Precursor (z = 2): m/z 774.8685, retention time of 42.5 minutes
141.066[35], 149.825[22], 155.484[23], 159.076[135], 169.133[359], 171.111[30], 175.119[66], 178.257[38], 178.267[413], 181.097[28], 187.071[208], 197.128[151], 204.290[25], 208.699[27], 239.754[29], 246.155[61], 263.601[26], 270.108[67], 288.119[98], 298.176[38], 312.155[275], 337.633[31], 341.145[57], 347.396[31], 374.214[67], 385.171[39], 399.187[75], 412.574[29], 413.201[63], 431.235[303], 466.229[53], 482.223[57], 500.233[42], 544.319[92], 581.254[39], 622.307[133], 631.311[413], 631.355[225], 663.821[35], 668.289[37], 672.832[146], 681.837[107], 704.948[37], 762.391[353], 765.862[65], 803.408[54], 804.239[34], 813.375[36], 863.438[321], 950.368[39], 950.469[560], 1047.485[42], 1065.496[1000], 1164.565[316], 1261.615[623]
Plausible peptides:
1) GETPVN(+0.98)STMSIGQAR - near certain
Elemental formula: C62H105N19O25S
Matched intensity: 86%
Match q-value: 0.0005
Protein: Guanine nucleotide-binding protein subunit gamma (GNG3, A0A8I5NPT8)
Neutral mass: 1547.722 Da
Stretches of unproven order: G1-E2
Interpreted peaks:
159.076	a2+
169.133	internal-PV-CO
171.111	internal-IG
175.119	y1+
187.071	b2+
197.128	internal-PV
246.155	y2+
270.108	b3-H2O+
288.119	b3+
298.176	internal-TPV
312.155	internal-PVN(+0.98)
374.214	y3+
385.171	b4+
399.187	internal-PVN(+0.98)S
413.201	internal-TPVN(+0.98)
431.235	y4+
466.229	b5-H2O+
500.233	internal-PVN(+0.98)ST
544.319	y5+
581.254	b6-H2O+
622.307	y12-H2O++
631.311	y12++
631.355	y6+
668.289	b7-H2O+
672.832	y13-H2O++
681.837	y13++
762.391	y7+
765.862	precursor-H2O++
863.438	y8+
950.469	y9+
1047.485	y10-H2O+
1065.496	y10+
1164.565	y11+
1261.615	y12+

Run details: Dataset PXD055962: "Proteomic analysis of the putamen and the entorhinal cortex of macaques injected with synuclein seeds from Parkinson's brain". Baboons were injected in the striatum with small or large alpha-synuclein proteopathic seeds purified from Parkinson's disease brains to study prion-like spreading in primates. Proteomics of the putamen (local) and entorhinal cortex (distant) was performed to assess temporal and spatial responses to seed injection. Sample details: organism: Papio (baboon). Proteolysis was carried out with trypsin. Instrument = Orbitrap Fusion Lumos; fragmentation = HCD.